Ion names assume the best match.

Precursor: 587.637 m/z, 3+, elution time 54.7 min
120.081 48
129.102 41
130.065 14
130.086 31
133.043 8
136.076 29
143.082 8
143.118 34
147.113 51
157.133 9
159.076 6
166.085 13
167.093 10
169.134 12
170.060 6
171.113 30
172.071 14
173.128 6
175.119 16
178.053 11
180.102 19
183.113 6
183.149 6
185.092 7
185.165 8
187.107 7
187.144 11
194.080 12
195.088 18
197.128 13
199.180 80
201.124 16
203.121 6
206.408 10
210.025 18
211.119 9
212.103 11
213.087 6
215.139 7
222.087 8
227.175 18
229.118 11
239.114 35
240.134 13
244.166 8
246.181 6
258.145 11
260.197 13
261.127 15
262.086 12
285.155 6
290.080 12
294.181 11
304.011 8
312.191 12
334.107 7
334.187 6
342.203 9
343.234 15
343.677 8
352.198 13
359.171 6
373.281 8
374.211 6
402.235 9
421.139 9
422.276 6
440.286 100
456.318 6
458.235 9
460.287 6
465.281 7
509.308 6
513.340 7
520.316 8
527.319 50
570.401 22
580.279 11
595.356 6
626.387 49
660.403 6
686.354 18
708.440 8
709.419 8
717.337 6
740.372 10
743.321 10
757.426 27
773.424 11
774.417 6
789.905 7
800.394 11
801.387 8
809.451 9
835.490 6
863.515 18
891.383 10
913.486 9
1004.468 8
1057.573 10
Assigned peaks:
  147.113 y1 +K
  246.181 y2 +V
  343.234 y3 +P
  440.286 y4 +P
  527.319 y5 +S
  626.387 y6 +V
  757.426 y7 +M
  171.113 b2 +VA
  258.145 b3 +S
  891.383 b9
  1004.468 b10 +L
  129.102 y1-18
  130.086 y1-17
  422.276 y4-18
  509.308 y5-18
  240.134 b3-18
  143.118 a2
  285.155 internal-IGN
  294.181 internal-PPV
  421.139 internal-ASM(+15.99)D
Possible identities:
- VASM(+15.99)DSIGNLMVSPPVK, 75%
- VASMDSIGNLM(+15.99)VSPPVK, 20%
Same sequence; the site is what is uncertain.
Protein match: Inactive protein-arginine deiminase type-6 (PADI6, Q6TGC4)

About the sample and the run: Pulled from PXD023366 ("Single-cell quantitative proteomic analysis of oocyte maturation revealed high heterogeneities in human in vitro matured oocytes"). Species of origin: Homo sapiens. Conditions of this sample: material: oocyte (single cell); time: metaphase II; treatment: in vitro maturation. Protease: trypsin. Setup: Q Exactive HF, HCD.